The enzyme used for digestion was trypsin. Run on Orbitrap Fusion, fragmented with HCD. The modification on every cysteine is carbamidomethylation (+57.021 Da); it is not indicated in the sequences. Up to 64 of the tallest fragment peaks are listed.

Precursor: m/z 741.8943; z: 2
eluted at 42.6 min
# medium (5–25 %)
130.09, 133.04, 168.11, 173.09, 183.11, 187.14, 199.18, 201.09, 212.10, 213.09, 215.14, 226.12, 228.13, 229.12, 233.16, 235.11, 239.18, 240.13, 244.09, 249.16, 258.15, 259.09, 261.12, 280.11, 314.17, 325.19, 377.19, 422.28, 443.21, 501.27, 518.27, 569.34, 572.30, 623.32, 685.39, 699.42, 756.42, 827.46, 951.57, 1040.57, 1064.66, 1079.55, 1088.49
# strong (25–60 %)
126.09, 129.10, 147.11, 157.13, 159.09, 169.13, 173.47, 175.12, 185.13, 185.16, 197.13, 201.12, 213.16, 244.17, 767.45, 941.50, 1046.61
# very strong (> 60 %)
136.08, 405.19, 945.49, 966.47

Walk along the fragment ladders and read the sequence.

The precursor has m/z 741.8943 and charge 2+, which gives a neutral mass of 1481.774 Da.

Reading the y ions from the C-terminus, with water plus a proton (19.018) as the start:
y1 147.11: +128.09 = K
y2 244.17: +97.06 = P
y ion 501.27: +257.10 = a gap, perhaps A + W, or C(+57.02) + P, or E + Q
y ion 572.30: +71.03 = A
y ion 685.39: +113.09 = L/I
y ion 756.42: +71.03 = A
y ion 827.46: +71.04 = A
y ion 941.50: +114.04 = N
y ion 1040.57: +99.07 = V
Subtract the last y ion from the whole peptide (MH+): 442.21 = an open gap

Starting from a proton (1.007), the b series reads from the N-terminus:
b2 185.13: +184.12 = a gap, perhaps A + L/I
b3 314.17: +129.04 = E
b4 443.21: +129.04 = E

The steps fix [gap 184.12]EEVNAALA[gap 257.10]PK, where a mass stands for residues that they leave open. Read L as L or I.

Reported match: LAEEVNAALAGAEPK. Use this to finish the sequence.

- LA: calculated 184.121, observed 184.12
- GAE: calculated 257.101, observed 257.10
Total: 1481.773 Da calculated, 1481.774 Da from the precursor.

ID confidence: 99%
Peak assignments: 129.10: y1-H2O, 130.09: y1-NH3, 147.11: y1, 157.13: a2, 185.13: b2, 244.17: y2, 314.17: b3, 443.21: b4, 501.27: y5, 572.30: y6, 685.39: y7, 756.42: y8, 827.46: y9, 941.50: y10, 1040.57: y11